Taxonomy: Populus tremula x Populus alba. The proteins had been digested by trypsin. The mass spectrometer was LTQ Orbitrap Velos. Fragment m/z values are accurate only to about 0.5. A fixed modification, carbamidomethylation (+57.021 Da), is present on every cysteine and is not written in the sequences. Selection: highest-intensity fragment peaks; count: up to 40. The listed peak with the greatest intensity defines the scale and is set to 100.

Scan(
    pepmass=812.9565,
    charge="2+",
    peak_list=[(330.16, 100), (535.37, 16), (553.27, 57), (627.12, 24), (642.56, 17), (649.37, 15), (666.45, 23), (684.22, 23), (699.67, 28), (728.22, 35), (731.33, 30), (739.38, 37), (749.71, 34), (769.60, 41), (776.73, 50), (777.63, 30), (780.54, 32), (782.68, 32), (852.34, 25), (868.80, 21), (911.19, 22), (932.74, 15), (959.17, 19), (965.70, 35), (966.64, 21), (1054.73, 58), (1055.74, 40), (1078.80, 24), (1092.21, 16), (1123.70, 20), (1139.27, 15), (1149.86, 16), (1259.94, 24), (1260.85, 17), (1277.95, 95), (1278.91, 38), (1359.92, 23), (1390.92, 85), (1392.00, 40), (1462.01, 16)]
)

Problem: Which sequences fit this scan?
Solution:
  HPLQAILLADSFATK [0.99]

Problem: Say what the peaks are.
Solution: b3-H2O = 330.16; y12 = 1277.95; y13 = 1390.92; b10-H2O = 1054.73; y5 = 553.27; y13 isotope = 1392.00; b10-H2O isotope = 1055.74; y12 isotope = 1278.91; y7 = 739.38; y9 = 965.70; y8 = 852.34; y10 = 1078.80; y12-H2O = 1259.94; b13-H2O = 1359.92; b8-H2O = 868.80; y9 isotope = 966.64; b6-H2O = 642.56; y12-H2O isotope = 1260.85; y11 = 1149.86; y5-H2O = 535.37; b14-NH3 = 1462.01